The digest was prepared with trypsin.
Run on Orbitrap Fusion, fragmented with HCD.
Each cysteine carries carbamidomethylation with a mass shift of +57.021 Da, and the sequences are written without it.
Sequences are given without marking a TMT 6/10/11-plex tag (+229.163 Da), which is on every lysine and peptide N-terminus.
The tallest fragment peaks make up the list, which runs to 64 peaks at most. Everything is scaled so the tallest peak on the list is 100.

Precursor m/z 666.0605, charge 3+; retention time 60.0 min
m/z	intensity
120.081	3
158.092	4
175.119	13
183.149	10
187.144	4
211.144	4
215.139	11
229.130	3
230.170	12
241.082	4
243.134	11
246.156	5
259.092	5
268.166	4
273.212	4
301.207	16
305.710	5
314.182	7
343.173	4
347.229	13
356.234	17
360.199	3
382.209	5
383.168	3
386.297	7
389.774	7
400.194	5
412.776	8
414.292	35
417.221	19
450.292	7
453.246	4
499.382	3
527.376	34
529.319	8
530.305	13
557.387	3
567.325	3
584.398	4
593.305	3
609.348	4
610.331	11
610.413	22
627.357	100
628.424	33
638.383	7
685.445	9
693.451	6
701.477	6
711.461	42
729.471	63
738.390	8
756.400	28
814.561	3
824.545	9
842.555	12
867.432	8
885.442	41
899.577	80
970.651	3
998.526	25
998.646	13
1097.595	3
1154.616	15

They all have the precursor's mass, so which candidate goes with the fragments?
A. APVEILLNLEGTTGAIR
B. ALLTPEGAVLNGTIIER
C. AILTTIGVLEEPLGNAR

Option C. Matched b and y ions stand at 2 for A, 5 for B and 20 for C.

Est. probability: 99%
Marked peaks:
| m/z | ion |
|---|---|
| 158.092 | y1-NH3 |
| 175.119 | y1 |
| 183.149 | internal PL-CO |
| 187.144 | internal LT-CO |
| 211.144 | internal PL |
| 215.139 | internal LT |
| 229.130 | y2-NH3 |
| 230.170 | tag ion |
| 241.082 | internal EE-H2O |
| 243.134 | internal LE |
| 246.156 | y2 |
| 259.092 | internal EE |
| 268.166 | internal PLG |
| 273.212 | a1 |
| 301.207 | b1 |
| 314.182 | y6^2 |
| 343.173 | y3-NH3 |
| 360.199 | y3 |
| 382.209 | internal PLGN |
| 386.297 | a2 |
| 400.194 | y4-NH3 |
| 414.292 | b2 |
| 417.221 | y4 |
| 453.246 | internal PLGNA |
| 499.382 | a3 |
| 527.376 | b3 |
| 530.305 | y5 |
| 610.331 | y6-NH3 |
| 610.413 | b4-H2O |
| 627.357 | y6 |
| 628.424 | b4 |
| 701.477 | a5 |
| 711.461 | b5-H2O |
| 729.471 | b5 |
| 738.390 | y7-H2O |
| 756.400 | y7 |
| 814.561 | a6 |
| 824.545 | b6-H2O |
| 842.555 | b6 |
| 867.432 | y8-H2O |
| 885.442 | y8 |
| 899.577 | b7 |
| 970.651 | a8 |
| 998.526 | y9 |
| 998.646 | b8 |
| 1097.595 | y10 |
| 1154.616 | y11 |